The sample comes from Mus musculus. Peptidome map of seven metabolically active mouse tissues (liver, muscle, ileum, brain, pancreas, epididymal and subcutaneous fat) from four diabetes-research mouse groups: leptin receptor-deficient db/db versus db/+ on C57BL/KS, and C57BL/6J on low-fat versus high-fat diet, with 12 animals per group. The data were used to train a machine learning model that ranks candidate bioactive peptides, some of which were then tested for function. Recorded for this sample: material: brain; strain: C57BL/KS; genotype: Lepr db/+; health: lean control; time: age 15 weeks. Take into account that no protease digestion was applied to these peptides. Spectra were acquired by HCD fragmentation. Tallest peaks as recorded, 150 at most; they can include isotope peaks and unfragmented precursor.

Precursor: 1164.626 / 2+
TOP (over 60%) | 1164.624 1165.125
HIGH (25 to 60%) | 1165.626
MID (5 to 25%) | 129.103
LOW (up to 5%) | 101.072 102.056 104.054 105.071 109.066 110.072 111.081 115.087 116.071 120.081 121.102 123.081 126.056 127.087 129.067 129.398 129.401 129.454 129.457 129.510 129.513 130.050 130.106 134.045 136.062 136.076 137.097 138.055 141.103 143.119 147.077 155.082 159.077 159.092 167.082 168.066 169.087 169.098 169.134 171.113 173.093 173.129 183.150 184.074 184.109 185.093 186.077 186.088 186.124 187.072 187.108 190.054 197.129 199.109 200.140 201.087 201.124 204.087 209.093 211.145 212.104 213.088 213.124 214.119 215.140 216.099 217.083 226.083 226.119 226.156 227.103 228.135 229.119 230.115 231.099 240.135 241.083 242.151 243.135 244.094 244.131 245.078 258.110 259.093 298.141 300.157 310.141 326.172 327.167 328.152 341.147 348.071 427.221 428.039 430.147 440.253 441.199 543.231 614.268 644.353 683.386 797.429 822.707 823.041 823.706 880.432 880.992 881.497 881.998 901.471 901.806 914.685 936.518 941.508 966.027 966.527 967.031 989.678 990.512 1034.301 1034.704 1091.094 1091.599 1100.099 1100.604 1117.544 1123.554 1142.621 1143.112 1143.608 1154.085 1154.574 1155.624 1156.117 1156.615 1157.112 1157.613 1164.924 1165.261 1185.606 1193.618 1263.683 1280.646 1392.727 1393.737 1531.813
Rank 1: (ac)-AVNLSRNGPALQEAYVRVVTE
How sure: good, 90%
Chemical formula: C101H166N30O33; Calculated monoisotopic mass: 2327.2234 Da; Explained intensity: 72%; Protein match: Drebrin-like protein (Dbnl, Q62418); Observed mass: 2327.237 Da; Stretches of unproven order: A1-V2, S5-R6, G8-L11, A14-R17, V18-T20
Peak labels:
936.52: y8
1193.62: y10
1531.81: y14
213.12: b2
327.17: b3
440.25: b4
683.39: b6
797.43: b7
1263.68: b12
1392.73: b13
941.51: b17 2+
1091.09: b20 2+
130.05: y1-H2O
231.10: y2-H2O
310.14: b3-NH3
1155.62: precursor-H2O 2+
1156.12: precursor-NH3 2+
1164.62: precursor 2+
101.07: Q immonium
102.06: E immonium
136.08: Y immonium
1091.60: b20 2+ isotope
1156.62: precursor-NH3 2+ isotope
1157.11: precursor-NH3 2+ 2nd isotope
1157.61: precursor-NH3 2+ 3rd isotope
1165.13: precursor 2+ isotope
1165.63: precursor 2+ 2nd isotope
1393.74: b13 isotope